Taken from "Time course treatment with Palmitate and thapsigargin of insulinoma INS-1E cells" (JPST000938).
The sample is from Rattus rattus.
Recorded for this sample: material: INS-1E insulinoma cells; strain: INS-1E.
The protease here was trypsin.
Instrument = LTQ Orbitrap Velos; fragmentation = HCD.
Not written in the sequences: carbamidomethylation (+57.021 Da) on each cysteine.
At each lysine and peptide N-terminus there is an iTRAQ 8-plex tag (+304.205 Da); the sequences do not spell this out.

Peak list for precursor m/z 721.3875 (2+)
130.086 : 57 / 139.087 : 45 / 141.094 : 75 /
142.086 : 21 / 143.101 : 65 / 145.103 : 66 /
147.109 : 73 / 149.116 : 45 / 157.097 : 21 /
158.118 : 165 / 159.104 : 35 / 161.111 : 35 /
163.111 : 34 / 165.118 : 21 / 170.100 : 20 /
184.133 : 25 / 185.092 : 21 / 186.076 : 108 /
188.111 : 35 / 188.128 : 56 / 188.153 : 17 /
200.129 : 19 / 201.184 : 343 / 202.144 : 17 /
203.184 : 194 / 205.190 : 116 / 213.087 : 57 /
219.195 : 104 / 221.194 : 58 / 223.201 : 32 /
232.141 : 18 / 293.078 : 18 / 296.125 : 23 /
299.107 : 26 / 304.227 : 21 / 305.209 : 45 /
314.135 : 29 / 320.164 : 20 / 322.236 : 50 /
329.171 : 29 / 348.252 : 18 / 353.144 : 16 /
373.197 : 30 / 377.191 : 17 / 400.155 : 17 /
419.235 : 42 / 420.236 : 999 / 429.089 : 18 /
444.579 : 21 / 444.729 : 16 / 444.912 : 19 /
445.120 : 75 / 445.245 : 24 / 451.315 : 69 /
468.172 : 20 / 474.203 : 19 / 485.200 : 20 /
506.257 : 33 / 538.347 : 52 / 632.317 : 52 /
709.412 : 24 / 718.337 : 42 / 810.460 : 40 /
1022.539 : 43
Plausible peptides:
1. DPDTGNSK: firm
Mods: only the fixed ones
Formula: C46[13C]14H100N16[15N]2O22
Matched intensity: 35%
Bond coverage: 5 of 7
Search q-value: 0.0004
Protein match: Splicing factor 3B subunit 4 (Sf3b4, Q6AYL5)
Protein positions: 135-142
Neutral mass: 1440.760 Da
What each peak is: 420.236 b1+; 451.315 y1+; 632.317 b3+; 538.347 y2+; 305.209 intact tag; 1022.539 y7+; 810.460 y5+; 314.135 internal-PDT; 709.412 y4+; 296.125 internal-PDT-H2O; 485.200 internal-PDTGN